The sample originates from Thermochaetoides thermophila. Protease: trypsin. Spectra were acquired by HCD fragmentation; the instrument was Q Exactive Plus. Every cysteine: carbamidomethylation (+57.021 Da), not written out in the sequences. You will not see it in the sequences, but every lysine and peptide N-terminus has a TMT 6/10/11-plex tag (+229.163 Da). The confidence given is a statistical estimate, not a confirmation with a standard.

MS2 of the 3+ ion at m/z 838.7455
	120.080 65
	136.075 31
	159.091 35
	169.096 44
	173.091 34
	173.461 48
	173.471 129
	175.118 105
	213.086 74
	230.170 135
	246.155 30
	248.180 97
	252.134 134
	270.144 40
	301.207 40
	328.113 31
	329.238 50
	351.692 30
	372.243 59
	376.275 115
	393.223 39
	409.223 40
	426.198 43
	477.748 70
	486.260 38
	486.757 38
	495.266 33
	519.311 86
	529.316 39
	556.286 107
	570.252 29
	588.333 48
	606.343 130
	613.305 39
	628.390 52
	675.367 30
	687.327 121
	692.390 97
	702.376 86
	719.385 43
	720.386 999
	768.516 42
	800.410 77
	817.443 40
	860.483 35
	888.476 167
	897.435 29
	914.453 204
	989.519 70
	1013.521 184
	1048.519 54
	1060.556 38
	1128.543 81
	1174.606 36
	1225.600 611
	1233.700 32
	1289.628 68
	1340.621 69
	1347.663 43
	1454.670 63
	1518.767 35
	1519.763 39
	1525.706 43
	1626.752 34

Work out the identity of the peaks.
y1 +R at 175.118, y2 +A at 246.155, y3 +F at 393.223, y4 +Y at 556.286, y5 +M at 687.327, y6 +L at 800.410, y7 +N at 914.453, y8 +V at 1013.521, y9 +D at 1128.543, y10 +P at 1225.600, y10²⁺ at 613.305, y11 +D at 1340.621, y12 +N at 1454.670, y13 +A at 1525.706, y14 +T at 1626.752, b1 +A at 301.207, b2 +A at 372.243, b3 +F at 519.311, b4 +S at 606.343, b5 +N at 720.386, b6 +P at 817.443, b7 +A at 888.476, b8 +T at 989.519, b9 +A at 1060.556, b10 +N at 1174.606, b11 +D at 1289.628, b4-H2O at 588.333, b5-H2O at 702.376, a5 at 692.390, a7 at 860.483, internal PA at 169.096, internal AT at 173.091, internal DP at 213.086, internal PAT-H2O at 252.134, internal PAT at 270.144, internal DPD at 328.113, internal PDVN at 426.198, internal PATAND at 570.252, F immonium at 120.080, Y immonium at 136.075, whole tag at 230.170

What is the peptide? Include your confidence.
AAFSNPATANDPDVNLMYFAR [firm]

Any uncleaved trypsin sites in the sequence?
No site was missed.

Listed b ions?
b1, b2, b3, b4, b5, b6, b7, b8, b9, b10 and b11.